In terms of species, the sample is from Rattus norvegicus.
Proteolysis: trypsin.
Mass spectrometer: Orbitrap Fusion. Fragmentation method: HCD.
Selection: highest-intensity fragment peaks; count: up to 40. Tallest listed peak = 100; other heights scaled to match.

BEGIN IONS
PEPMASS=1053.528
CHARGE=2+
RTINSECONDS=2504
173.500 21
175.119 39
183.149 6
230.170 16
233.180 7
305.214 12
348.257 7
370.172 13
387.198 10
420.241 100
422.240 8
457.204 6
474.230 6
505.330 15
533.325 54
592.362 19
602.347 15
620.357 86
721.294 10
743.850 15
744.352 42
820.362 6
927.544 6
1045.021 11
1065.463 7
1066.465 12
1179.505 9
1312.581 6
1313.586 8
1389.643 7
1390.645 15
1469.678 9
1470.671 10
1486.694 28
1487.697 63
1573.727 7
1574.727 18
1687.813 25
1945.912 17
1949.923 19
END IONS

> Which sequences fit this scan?
[TMTpro]-DLSPPLNGSTVSC[Carbamidomethyl]SPDR
Confidence: very strong, 99%

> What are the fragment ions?
y1 175.119
y3 387.198
y4 474.230
y6 721.294
y7 820.362
y10 1065.463
y11 1179.505
y13 1389.643
y14 1486.694
y14²⁺ 743.850
y15 1573.727
b1 420.241
b2 533.325
b3 620.357
b6 927.544
y3-NH3 370.172
y4-NH3 457.204
y14-NH3 1469.678
b3-H2O 602.347
a2 505.330
a3 592.362
p-NH3²⁺ 1045.021
internal PPLN 422.240
intact tag 305.214
y14-NH3 isotope 1470.671